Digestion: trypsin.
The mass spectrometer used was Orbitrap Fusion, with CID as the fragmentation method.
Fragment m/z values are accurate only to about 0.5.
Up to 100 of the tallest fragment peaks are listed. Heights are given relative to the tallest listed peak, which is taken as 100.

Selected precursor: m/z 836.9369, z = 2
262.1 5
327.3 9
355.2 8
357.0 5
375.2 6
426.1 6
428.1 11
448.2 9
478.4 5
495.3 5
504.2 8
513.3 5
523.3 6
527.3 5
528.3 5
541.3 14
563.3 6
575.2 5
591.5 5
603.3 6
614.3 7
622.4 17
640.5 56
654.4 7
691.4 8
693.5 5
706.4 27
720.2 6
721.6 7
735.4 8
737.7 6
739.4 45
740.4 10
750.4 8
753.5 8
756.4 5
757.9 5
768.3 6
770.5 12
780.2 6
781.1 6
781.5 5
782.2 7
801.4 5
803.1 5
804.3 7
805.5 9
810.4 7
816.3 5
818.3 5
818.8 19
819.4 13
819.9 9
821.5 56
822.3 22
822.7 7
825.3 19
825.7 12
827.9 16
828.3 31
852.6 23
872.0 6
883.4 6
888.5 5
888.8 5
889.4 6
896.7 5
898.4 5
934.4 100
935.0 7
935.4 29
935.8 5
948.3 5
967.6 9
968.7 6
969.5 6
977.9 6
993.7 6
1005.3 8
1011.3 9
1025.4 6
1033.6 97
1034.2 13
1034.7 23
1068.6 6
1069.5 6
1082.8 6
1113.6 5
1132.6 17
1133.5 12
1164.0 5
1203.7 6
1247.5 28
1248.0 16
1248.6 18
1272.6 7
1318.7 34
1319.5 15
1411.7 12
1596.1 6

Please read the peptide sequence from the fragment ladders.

The precursor at m/z 836.9369 with charge 2+ has a neutral mass of 1671.859 Da.

Take water plus a proton (19.018) as the start and read the y series from the C-terminus:
y2 262.1: +243.1 = a gap (could be D + K/Q, or E + N, or G + W, or R + S, in either order)
y3 375.2: +113.1 = L/I
y4 504.2: +129.0 = E
y5 591.5: +87.3 = S
y6 706.4: +114.9 = D
y7 821.5: +115.1 = D
y8 934.4: +112.9 = L/I
y9 1033.6: +99.2 = V
y10 1132.6: +99.0 = V
y11 1247.5: +114.9 = D
y12 1318.7: +71.2 = A
Last y -> MH+ (whole peptide): 354.2 = a gap of unknown composition

b ions, from the N-terminus, starting at a proton (1.007):
b ion 355.2: +354.2 = a gap of unknown composition
b ion 541.3: +186.1 = a gap (could be W, or A + D, or E + G, or S + V, in either order)
b ion 640.5: +99.2 = V
b ion 739.4: +98.9 = V
b ion 852.6: +113.2 = L/I
b ion 967.6: +115.0 = D
b ion 1082.8: +115.2 = D
b ion 1411.7: +328.9 = a gap of unknown composition
From: last b ion; to: whole peptide (MH+ - H2O); difference: 243.2 = a gap (could be D + K/Q, or E + N, or G + W, or R + S, in either order)

Reading, N- to C-terminus: [354.2]ADVVLDDSEL[243.1] (unresolved stretches are given as masses). I and L are not distinguished.

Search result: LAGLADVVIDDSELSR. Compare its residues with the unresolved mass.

Gap 354.2 -> LAGL (354.227)
Gap 243.1 -> SR (243.133)
Calculated mass 1671.868 Da; observed 1671.859 Da.

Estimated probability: 99%
Marked peaks:
ion	m/z
y2+	262.1
a4+	327.3
b4+	355.2
y3+	375.2
y4+	504.2
a6+	513.3
b6-H2O+	523.3
b6+	541.3
y5+	591.5
b7-H2O+	622.4
b7+	640.5
y6+	706.4
b8-H2O+	721.6
b8+	739.4
b8+ isotope	740.4
y7-NH3+	804.3
y7+	821.5
y7+ isotope	822.3
prec-H2O++	828.3
b9+	852.6
y8+	934.4
b10+	967.6
b10+ isotope	968.7
y9+	1033.6
b11+	1082.8
y10+	1132.6
y10+ isotope	1133.5
y11+	1247.5
y12+	1318.7
b14+	1411.7